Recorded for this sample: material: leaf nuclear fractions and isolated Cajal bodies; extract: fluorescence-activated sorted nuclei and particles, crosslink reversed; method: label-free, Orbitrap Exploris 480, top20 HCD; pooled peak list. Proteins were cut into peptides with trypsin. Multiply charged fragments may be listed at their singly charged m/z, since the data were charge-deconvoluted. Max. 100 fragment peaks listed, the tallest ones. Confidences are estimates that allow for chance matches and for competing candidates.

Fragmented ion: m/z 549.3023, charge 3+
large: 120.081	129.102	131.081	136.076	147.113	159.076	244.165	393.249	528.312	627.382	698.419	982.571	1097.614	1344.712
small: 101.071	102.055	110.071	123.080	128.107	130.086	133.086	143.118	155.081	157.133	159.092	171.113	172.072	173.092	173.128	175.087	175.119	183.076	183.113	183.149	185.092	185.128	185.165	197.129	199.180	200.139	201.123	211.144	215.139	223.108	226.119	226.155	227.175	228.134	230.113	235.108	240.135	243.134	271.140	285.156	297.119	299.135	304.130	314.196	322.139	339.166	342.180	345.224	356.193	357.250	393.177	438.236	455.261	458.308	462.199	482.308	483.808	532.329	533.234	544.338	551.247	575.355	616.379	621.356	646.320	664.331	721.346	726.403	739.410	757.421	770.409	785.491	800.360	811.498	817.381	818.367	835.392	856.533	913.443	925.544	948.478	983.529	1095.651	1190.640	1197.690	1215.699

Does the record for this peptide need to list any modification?
No, nothing to report.

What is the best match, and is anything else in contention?
SAASYALGNIAVGNLPK (secure, 99%)

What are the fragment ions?
y1 at 147.113; y2 at 244.165; y3 at 357.250; y5 at 528.312; y6 at 627.382; y6^2+ at 314.196; y7 at 698.419; y8 at 811.498; y9 at 925.544; y10 at 982.571; y11 at 1095.651; b2 at 159.076; b3 at 230.113; b6 at 551.247; b7 at 664.331; b8 at 721.346; b9 at 835.392; b10 at 948.478; y1-18 at 129.102; y1-17 at 130.086; y2-18 at 226.155; b4-18 at 299.135; b5-18 at 462.199; b6-18 at 533.234; b7-18 at 646.320; b9-18 at 817.381; b9-17 at 818.367; a2 at 131.081; internal LG-28 at 143.118; internal AL-28 at 157.133; internal LG at 171.113; internal GN at 172.072; internal LP-28 at 183.149; internal AL at 185.128; internal NI-28 at 200.139; internal LP at 211.144; internal NI at 228.134; internal YA at 235.108; internal VGN at 271.140; internal LGN at 285.156; internal ASY-18 at 304.130; internal ASY at 322.139; internal AVGN at 342.180; internal ALGN at 356.193; internal AASY at 393.177; imm(Y) at 136.076

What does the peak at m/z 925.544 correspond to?
m/z 925.544 is labelled y9, which refers to the last 9 residues (NIAVGNLPK), charge 1+.